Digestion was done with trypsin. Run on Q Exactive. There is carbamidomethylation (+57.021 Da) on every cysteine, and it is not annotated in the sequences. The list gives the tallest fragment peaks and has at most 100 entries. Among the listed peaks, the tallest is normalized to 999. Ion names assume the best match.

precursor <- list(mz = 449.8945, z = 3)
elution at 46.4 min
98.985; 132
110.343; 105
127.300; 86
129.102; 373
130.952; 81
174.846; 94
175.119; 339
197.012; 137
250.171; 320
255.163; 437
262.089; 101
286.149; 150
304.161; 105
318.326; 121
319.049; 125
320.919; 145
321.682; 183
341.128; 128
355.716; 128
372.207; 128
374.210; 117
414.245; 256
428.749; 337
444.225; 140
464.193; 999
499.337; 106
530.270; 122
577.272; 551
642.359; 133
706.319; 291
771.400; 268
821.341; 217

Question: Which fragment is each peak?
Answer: 175.119 (y1 +R), 304.161 (y2 +E), 464.193 (y3 +C), 577.272 (y4 +I), 706.319 (y5 +E), 821.341 (y6 +D), 286.149 (b2 +RE), 414.245 (b3 +K), 642.359 (b5 +LD), 321.682 (b5^2), 771.400 (b6 +E), 255.163 (b4-H2O^2)

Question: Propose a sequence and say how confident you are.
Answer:
* REKLDEICER - very strong